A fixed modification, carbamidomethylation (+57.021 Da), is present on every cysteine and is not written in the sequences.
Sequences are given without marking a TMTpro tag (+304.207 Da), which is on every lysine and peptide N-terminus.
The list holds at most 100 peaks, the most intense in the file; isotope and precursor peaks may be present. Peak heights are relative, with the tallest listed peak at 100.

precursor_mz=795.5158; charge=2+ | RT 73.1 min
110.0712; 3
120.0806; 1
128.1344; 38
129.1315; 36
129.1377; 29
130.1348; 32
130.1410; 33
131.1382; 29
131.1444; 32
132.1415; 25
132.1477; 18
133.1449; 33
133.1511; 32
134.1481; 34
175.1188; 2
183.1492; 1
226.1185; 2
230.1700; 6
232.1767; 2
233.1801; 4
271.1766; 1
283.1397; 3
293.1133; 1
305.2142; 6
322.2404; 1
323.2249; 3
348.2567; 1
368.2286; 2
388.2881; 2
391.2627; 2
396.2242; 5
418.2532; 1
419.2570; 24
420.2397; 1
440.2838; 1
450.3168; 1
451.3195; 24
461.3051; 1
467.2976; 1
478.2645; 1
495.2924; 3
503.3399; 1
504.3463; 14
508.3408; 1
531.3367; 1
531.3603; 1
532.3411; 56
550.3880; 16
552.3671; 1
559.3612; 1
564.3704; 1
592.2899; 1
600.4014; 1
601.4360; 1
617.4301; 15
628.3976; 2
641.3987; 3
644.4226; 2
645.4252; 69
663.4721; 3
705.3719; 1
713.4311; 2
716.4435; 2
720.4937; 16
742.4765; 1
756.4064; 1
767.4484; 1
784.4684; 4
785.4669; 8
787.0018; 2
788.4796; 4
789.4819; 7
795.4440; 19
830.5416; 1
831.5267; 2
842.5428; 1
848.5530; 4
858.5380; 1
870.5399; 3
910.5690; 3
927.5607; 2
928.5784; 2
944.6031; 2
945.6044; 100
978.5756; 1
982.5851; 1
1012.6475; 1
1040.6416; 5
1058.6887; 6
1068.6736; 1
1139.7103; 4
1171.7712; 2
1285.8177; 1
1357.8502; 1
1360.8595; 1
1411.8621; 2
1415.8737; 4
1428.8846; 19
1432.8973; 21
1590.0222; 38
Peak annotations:
128.13: tag reporter
129.13: tag reporter
129.14: tag reporter
130.13: tag reporter
130.14: tag reporter
131.14: tag reporter
131.14: tag reporter
132.14: tag reporter
132.15: tag reporter
133.14: tag reporter
133.15: tag reporter
134.15: tag reporter
226.12: int. PQ
283.14: int. PQG
305.21: whole tag
391.26: a1
396.22: int. IPQG
419.26: b1
451.32: y1
495.29: int. PQGIV
504.35: a2
532.34: b2
550.39: y2
617.43: a3
628.40: b3-NH3
645.43: b3
663.47: y3
720.49: y4
742.48: b4
787.00: p-NH3²⁺
831.53: y5-NH3
842.54: a5
848.55: y5
870.54: b5
927.56: b6
928.58: y6-NH3
945.60: y6
1012.65: a7
1040.64: b7
1058.69: y7
1139.71: b8
1171.77: y8
1590.02: p
Possible sequences:
1) NLIPQGIVK (confidence 99%)
From protein: Tumor suppressor 2, mitochondrial calcium regulator (Tusc2, D3Z8Q5)
Position in protein: 85-93
Taxon: Rattus norvegicus
Order not shown by the fragments: none

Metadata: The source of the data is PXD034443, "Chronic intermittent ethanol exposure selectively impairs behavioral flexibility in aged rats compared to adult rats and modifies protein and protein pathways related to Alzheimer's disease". The origin of the sample is Rattus norvegicus. Conditions of this sample: material: hippocampus; time: aged (70 weeks old at start); tmt mix: ethanol gavage and water gavage rats; fraction: 18. Protease: trypsin. Measured on Q Exactive HF.